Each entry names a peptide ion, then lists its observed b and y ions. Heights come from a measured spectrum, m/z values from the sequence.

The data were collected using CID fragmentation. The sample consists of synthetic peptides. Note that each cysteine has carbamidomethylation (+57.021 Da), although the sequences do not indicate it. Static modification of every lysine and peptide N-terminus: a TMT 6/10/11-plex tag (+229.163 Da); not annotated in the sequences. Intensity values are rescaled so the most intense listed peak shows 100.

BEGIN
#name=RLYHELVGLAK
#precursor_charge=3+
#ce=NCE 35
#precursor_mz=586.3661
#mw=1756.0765
productMz:331.7130 relInt:2 label:b3++
productMz:358.7470 relInt:1 label:y5++
productMz:376.2757 relInt:25 label:y1+
productMz:386.2713 relInt:8 label:b1+
productMz:400.2425 relInt:16 label:b4++
productMz:415.2891 relInt:2 label:y6++
productMz:447.3128 relInt:39 label:y2+
productMz:464.7637 relInt:58 label:b5++
productMz:499.3554 relInt:3 label:b2+
productMz:521.3058 relInt:60 label:b6++
productMz:548.3398 relInt:4 label:y8++
productMz:560.3969 relInt:15 label:y3+
productMz:570.8400 relInt:100 label:b7++
productMz:599.3507 relInt:25 label:b8++
productMz:617.4184 relInt:67 label:y4+
productMz:655.8928 relInt:42 label:b9++
productMz:662.4187 relInt:3 label:b3+
productMz:691.4113 relInt:10 label:b10++
productMz:716.4868 relInt:25 label:y5+
productMz:799.4776 relInt:14 label:b4+
productMz:829.5709 relInt:10 label:y6+
productMz:928.5202 relInt:3 label:b5+
productMz:958.6135 relInt:3 label:y7+
productMz:1041.6042 relInt:2 label:b6+
END